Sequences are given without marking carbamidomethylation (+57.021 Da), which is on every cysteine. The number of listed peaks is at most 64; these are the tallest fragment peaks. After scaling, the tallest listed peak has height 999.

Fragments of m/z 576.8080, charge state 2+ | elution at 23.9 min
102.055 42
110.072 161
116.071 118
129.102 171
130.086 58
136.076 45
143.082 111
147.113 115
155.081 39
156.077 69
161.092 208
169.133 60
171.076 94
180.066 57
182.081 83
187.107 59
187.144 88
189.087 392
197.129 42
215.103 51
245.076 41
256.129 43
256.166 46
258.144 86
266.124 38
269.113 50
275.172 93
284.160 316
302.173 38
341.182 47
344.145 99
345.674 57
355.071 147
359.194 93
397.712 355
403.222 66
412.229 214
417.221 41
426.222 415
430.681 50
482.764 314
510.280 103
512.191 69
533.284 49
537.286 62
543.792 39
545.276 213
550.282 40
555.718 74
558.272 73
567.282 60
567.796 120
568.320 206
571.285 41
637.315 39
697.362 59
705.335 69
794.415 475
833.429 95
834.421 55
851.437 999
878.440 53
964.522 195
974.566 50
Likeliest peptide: STIGPEGVHQK
Match confidence: 0.99
Other contenders: none in contention
Mods: none
Chemical formula: C49H81N15O17
Monoisotopic mass: 1151.5935 Da
Precursor mass error: +6.9 ppm
Bond coverage: 9 of 10
Residues whose order the peaks leave open: G7-V8
Annotation: 102.06 Imm-E, 110.07 Imm-H, 129.10 y1-H2O, 130.09 y1-NH3, 147.11 y1, 155.08 GP internal, 161.09 a2, 171.08 b2-H2O, 189.09 b2, 258.14 y2-NH3, 266.12 HQ internal, 275.17 y2, 284.16 b3-H2O, 302.17 b3, 341.18 b4-H2O, 359.19 b4, 397.71 y7 2+, 412.23 y3, 417.22 y8-H2O 2+, 426.22 y8 2+, 482.76 y9 2+, 533.28 y10 2+, 567.28 b6-H2O, 567.80 p-H2O 2+, 568.32 y5, 697.36 y6, 794.42 y7, 833.43 y8-H2O, 851.44 y8, 878.44 b9, 964.52 y9

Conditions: The sample was obtained from Homo sapiens. Sample conditions: material: cells; extract: HLA class I bound peptides (immunoprecipitation); method: Q Exactive. MS/MS fragmentation: HCD.